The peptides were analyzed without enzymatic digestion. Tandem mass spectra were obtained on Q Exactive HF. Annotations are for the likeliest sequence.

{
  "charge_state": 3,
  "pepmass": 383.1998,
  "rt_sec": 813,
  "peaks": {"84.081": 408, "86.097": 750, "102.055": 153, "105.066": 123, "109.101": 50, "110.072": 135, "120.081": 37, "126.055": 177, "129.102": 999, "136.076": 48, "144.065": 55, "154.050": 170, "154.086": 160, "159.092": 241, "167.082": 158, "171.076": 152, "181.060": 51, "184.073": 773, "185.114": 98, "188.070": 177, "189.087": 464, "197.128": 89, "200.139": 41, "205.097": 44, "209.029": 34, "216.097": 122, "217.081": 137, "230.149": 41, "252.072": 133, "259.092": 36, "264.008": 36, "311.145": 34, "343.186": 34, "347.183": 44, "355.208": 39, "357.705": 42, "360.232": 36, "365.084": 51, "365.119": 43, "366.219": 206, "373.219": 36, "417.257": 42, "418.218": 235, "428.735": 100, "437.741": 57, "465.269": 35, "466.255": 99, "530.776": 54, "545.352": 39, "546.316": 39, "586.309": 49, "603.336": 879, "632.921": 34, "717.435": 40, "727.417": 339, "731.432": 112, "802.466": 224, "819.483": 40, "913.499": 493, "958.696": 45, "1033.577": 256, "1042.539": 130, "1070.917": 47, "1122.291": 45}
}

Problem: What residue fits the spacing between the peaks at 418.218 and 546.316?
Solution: The two peaks differ by 128.098; this matches lysine (K), residue mass 128.095.

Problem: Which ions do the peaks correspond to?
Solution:
- 205.10: y1 +W
- 418.22: y3 +GR
- 546.32: y4 +K
- 603.34: y5 +G
- 731.43: y6 +K
- 366.22: y6^2+
- 802.47: y7 +A
- 466.26: y8^2+ +E
- 530.78: y9^2+ +E
- 217.08: b2 +SE
- 343.19: y2-18
- 586.31: y5-17
- 357.71: y6-17^2+
- 913.50: y8-18
- 1042.54: y9-18
- 189.09: a2
- 84.08: imm. K-17
- 102.06: imm. E
- 159.09: imm. W

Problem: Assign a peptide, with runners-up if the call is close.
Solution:
1) SEEAKGKGRW | near certain

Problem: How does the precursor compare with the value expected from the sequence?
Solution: Since the calculated m/z is 383.2000, the error works out to -0.5 ppm.

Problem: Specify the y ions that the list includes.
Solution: y1, y3, y4, y5, y6, y7, y8 and y9.

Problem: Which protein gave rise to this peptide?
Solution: BCL-6 corepressor-like protein 1 (BCORL1, Q5H9F3), residues 1431 to 1440.